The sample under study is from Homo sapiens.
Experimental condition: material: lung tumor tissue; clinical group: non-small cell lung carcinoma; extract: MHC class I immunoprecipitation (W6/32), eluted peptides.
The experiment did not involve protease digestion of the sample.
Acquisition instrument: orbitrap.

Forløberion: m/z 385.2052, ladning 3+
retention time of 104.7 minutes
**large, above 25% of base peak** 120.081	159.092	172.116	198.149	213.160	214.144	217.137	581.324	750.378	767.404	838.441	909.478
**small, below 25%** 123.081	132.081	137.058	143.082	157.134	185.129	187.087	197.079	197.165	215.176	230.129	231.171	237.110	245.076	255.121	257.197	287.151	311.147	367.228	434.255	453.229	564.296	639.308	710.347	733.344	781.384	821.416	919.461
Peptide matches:
* MLAAWFRMK, probability 0.99
PTMs: none | Formula: C54H84N14O10S2 | Theoretical neutral mass: 1152.5936 Da | Error: +0.1 ppm | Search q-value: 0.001 | Residues whose order the peaks leave open: M1-L2, R7-K9
Peak assignments: y3 at 434.255 | y4 at 581.324 | y5 at 767.404 | y6 at 838.441 | y7 at 909.478 | y4-NH3 at 564.296 | y5-NH3 at 750.378 | y6-NH3 at 821.416 | a2 at 217.137 | internal AA at 143.082 | internal LA-CO at 157.134 | internal LA at 185.129 | immonium F at 120.081 | immonium W at 159.092